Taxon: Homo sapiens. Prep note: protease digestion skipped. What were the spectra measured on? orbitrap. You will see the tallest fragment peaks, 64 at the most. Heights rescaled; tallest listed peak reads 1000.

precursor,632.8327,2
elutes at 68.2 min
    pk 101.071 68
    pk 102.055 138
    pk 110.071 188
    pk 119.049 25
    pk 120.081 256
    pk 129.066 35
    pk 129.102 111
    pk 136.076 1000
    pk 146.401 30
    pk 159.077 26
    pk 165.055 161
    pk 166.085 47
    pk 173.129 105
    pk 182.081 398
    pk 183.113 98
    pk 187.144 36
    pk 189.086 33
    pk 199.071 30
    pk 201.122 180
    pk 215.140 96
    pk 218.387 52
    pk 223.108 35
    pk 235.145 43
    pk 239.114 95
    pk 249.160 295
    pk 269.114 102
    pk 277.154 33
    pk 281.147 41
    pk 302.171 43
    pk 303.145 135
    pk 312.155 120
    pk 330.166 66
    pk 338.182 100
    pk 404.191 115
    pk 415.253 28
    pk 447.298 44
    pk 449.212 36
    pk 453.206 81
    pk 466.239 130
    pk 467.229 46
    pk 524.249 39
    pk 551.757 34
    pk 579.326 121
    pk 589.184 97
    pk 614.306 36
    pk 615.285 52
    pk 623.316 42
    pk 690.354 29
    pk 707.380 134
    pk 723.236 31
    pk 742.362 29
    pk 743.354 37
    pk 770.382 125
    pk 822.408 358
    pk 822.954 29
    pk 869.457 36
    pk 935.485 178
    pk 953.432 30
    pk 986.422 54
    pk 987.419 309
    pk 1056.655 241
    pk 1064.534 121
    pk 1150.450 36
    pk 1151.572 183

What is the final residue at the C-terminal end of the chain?
It is tyrosine (Y).

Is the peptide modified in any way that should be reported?
No, none to report.

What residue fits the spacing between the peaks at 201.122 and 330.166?
The interval measures 129.044 and matches glutamate (E), residue mass 129.043.

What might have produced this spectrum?
LSELDQIQRY (confident)

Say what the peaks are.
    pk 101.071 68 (Q immonium)
    pk 102.055 138 (E immonium)
    pk 110.071 188 (n/a)
    pk 119.049 25 (n/a)
    pk 120.081 256 (n/a)
    pk 129.066 35 (n/a)
    pk 129.102 111 (n/a)
    pk 136.076 1000 (Y immonium)
    pk 146.401 30 (n/a)
    pk 159.077 26 (n/a)
    pk 165.055 161 (n/a)
    pk 166.085 47 (n/a)
    pk 173.129 105 (a(2))
    pk 182.081 398 (y(1))
    pk 183.113 98 (b(2)-H2O)
    pk 187.144 36 (n/a)
    pk 189.086 33 (n/a)
    pk 199.071 30 (n/a)
    pk 201.122 180 (b(2))
    pk 215.140 96 (n/a)
    pk 218.387 52 (n/a)
    pk 223.108 35 (n/a)
    pk 235.145 43 (n/a)
    pk 239.114 95 (n/a)
    pk 249.160 295 (n/a)
    pk 269.114 102 (n/a)
    pk 277.154 33 (n/a)
    pk 281.147 41 (n/a)
    pk 302.171 43 (a(3))
    pk 303.145 135 (n/a)
    pk 312.155 120 (b(3)-H2O)
    pk 330.166 66 (b(3))
    pk 338.182 100 (y(2))
    pk 404.191 115 (n/a)
    pk 415.253 28 (n/a)
    pk 447.298 44 (n/a)
    pk 449.212 36 (y(3)-NH3)
    pk 453.206 81 (n/a)
    pk 466.239 130 (y(3))
    pk 467.229 46 (n/a)
    pk 524.249 39 (y(8)-NH3 2+)
    pk 551.757 34 (n/a)
    pk 579.326 121 (y(4))
    pk 589.184 97 (n/a)
    pk 614.306 36 (n/a)
    pk 615.285 52 (n/a)
    pk 623.316 42 (n/a)
    pk 690.354 29 (y(5)-NH3)
    pk 707.380 134 (y(5))
    pk 723.236 31 (n/a)
    pk 742.362 29 (n/a)
    pk 743.354 37 (n/a)
    pk 770.382 125 (n/a)
    pk 822.408 358 (y(6))
    pk 822.954 29 (n/a)
    pk 869.457 36 (n/a)
    pk 935.485 178 (y(7))
    pk 953.432 30 (n/a)
    pk 986.422 54 (n/a)
    pk 987.419 309 (n/a)
    pk 1056.655 241 (n/a)
    pk 1064.534 121 (y(8))
    pk 1150.450 36 (n/a)
    pk 1151.572 183 (y(9))

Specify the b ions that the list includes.
b2 and b3.

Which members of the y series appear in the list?
y1, y2, y3, y4, y5, y6, y7, y8 and y9.

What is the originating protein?
C2 domain-containing protein 3 (C2CD3, Q4AC94), residues 1890 to 1899.